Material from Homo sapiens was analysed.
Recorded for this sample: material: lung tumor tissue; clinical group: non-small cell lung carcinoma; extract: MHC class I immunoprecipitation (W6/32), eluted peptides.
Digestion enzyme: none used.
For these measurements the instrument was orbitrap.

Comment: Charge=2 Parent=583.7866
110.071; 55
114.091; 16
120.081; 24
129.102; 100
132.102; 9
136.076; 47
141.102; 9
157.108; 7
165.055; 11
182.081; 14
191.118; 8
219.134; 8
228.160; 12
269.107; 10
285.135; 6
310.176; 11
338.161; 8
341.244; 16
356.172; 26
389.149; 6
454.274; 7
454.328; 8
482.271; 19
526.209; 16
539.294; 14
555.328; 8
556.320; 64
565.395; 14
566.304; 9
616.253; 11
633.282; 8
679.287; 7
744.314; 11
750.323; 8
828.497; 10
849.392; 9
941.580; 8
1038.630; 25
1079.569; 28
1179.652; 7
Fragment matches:
* 182.08 = y1
* 310.18 = y2
* 356.17 = b3
* 616.25 = b5
* 744.31 = b6
* 338.16 = b3-H2O
* 191.12 = a2
* 389.15 = int(MEQ)
* 526.21 = int(HMEQ)
* 110.07 = immonium H
* 120.08 = immonium F
* 136.08 = immonium Y
ID: AFHMEQLKY
Match confidence: 99%
Other candidates: none found
Formula: C54H79N13O14S
Bond coverage: 5 of 8
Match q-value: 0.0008
Protein: SWI/SNF complex subunit SMARCC2 (SMARCC2, Q8TAQ2)
Precursor neutral mass: 1165.559 Da